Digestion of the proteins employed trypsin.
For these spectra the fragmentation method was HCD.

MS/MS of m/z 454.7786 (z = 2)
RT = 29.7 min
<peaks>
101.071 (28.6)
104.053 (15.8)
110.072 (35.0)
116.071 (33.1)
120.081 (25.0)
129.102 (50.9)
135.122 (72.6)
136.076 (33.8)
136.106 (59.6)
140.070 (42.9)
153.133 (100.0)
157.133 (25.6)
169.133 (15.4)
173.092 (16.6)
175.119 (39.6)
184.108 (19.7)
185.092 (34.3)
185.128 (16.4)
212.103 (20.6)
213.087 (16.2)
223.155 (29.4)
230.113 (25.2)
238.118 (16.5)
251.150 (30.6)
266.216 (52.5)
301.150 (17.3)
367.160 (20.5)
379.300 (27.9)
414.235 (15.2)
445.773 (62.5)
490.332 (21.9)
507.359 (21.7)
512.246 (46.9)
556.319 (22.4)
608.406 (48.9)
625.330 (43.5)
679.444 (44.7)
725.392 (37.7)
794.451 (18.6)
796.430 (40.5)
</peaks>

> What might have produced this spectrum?
QTATQLLK(+6.02) (confident)

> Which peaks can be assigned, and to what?
mz,ion
153.133,y(1)+ +K(+6.02)
266.216,y(2)+ +L
379.300,y(3)+ +L
507.359,y(4)+ +Q
608.406,y(5)+ +T
679.444,y(6)+ +A
230.113,b(2)+ +QT
301.150,b(3)+ +A
135.122,y(1)-H2O+
136.106,y(1)-NH3+
490.332,y(4)-NH3+
212.103,b(2)-H2O+
213.087,b(2)-NH3+
512.246,b(5)-H2O+
625.330,b(6)-H2O+
101.071,a(1)+
445.773,p-H2O++
173.092,int TA
414.235,int ATQL

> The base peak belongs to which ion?
m/z 153.133 is assigned as y(1)+, that is, the last residue (K), charge 1+.